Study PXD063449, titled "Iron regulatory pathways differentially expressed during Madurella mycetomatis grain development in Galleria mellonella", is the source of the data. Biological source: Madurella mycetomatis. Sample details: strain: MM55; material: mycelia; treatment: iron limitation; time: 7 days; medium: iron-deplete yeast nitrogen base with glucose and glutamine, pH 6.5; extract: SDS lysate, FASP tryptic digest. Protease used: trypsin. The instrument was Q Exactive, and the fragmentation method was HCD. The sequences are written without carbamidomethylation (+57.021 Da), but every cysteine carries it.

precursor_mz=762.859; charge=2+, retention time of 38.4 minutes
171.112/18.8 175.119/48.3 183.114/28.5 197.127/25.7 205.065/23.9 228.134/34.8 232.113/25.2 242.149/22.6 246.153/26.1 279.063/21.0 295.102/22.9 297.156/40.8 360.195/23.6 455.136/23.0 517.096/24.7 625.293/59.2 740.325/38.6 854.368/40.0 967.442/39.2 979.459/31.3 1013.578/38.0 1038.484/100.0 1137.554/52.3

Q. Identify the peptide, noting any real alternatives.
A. GAVCVALNDYSEAR, probability 99%

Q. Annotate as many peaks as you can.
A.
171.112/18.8[AV internal] 175.119/48.3[y1+] 183.114/28.5[?] 197.127/25.7[?] 205.065/23.9[?] 228.134/34.8[b3+] 232.113/25.2[?] 242.149/22.6[?] 246.153/26.1[y2+] 279.063/21.0[?] 295.102/22.9[?] 297.156/40.8[?] 360.195/23.6[?] 455.136/23.0[?] 517.096/24.7[?] 625.293/59.2[y5+] 740.325/38.6[y6+] 854.368/40.0[y7+] 967.442/39.2[y8+] 979.459/31.3[?] 1013.578/38.0[?] 1038.484/100.0[y9+] 1137.554/52.3[y10+]

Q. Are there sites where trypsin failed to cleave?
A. Count: 0.

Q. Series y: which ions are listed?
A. y1, y2, y5, y6, y7, y8, y9 and y10.